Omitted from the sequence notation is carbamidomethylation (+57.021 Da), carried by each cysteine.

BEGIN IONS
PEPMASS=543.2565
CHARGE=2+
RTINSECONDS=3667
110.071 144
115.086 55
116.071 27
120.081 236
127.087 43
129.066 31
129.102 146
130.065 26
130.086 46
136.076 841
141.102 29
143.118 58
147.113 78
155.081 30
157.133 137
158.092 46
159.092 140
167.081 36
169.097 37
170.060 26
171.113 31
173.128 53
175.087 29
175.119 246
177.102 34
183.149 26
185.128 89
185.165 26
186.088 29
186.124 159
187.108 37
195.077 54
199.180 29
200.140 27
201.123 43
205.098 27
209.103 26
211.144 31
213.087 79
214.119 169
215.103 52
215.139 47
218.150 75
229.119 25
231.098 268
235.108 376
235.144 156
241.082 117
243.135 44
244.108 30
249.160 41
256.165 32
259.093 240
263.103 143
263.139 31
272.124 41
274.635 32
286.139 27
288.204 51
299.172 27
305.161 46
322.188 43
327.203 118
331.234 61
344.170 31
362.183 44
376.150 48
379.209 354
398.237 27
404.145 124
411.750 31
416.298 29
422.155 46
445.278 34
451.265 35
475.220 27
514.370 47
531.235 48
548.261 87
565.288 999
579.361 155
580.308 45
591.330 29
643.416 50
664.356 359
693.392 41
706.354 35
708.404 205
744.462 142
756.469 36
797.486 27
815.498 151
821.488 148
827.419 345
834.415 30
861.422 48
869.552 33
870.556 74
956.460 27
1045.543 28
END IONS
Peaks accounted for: 175.119 y1; 322.188 y2; 379.209 y3; 565.288 y4; 664.356 y5; 827.419 y6; 956.460 y7; 259.093 b2; 422.155 b3; 158.092 y1-NH3; 305.161 y2-NH3; 362.183 y3-NH3; 548.261 y4-NH3; 274.635 y4-NH3^2+; 241.082 b2-H2O; 404.145 b3-H2O; 231.098 a2; 177.102 int GF-CO; 205.098 int GF; 235.144 int YV-CO; 244.108 int WG; 263.139 int YV; 120.081 imm(F); 136.076 imm(Y); 159.092 imm(W)
Possible sequences:
  EEYVWGFR (99%)
PTMs: none
Molecular formula: C52H68N12O14
Calculated monoisotopic mass: 1084.4978 Da
Matched intensity: 51%
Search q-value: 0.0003
Order not shown by the fragments: none
Likely also present: ALATHALSIFGDHQDVMSVR [z=4] - 185.128 b2; 256.165 b3; 591.330 y5; 706.354 y6; 834.415 y7

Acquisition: Proteins were subjected to digestion with trypsin. How were the spectra acquired? On Orbitrap Exploris 480, using HCD.